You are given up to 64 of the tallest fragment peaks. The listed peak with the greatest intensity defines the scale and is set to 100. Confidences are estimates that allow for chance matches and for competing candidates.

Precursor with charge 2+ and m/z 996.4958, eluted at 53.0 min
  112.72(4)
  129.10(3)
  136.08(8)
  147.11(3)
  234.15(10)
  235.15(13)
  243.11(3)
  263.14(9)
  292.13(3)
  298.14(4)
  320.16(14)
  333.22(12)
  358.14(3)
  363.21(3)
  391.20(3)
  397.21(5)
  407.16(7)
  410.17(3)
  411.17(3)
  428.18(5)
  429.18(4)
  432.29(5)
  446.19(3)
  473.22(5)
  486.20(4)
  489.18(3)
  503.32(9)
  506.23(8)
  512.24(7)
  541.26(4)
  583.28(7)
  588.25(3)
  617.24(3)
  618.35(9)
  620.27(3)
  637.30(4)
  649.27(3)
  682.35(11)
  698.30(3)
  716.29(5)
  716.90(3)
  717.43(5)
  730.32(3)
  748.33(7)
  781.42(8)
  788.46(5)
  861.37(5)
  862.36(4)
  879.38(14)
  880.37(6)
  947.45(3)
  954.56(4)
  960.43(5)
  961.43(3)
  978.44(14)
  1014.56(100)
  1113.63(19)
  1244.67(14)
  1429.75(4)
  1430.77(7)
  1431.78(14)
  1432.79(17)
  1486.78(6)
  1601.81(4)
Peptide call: VYGADGGQMVPEAVDAVVSK [0.90]
Precursor error: +5.0 ppm; Explained intensity: 73%; Bonds covered: 17 of 19; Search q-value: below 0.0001; Precursor neutral mass: 1990.977 Da; Order not fixed by the main ion series: V1-Y2, P11-E12
Fragment ions:
1014.56: y10
1113.63: y11
879.38: b9
320.16: b3
1244.67: y12
978.44: b10
235.15: a2
333.22: y3
234.15: y2
618.35: y6
263.14: b2
503.32: y5
506.23: b5
136.08: Imm-Y
748.33: b8
407.16: internal YGAD
583.28: internal PEAVDA
512.24: internal PEAVD
1486.78: y15
717.43: y7
397.21: internal VPEA
861.37: b9-H2O
432.29: y4
788.46: y8
960.43: b10-H2O
1429.75: y14
298.14: internal PEA
1601.81: y16
862.36: b9-NH3
358.14: internal DGGQ
363.21: a4
147.11: y1
391.20: b4
961.43: b10-NH3
620.27: b7
730.32: b8-H2O
129.10: y1-H2O
292.13: internal YGA
243.11: internal GGQ

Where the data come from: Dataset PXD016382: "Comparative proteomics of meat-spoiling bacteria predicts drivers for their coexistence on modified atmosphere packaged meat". Experimental condition: material: bacterial cells; medium: meat simulation medium; time: exponential growth phase. The digesting enzyme was trypsin. Which instrument and fragmentation? Q Exactive HF-X and HCD.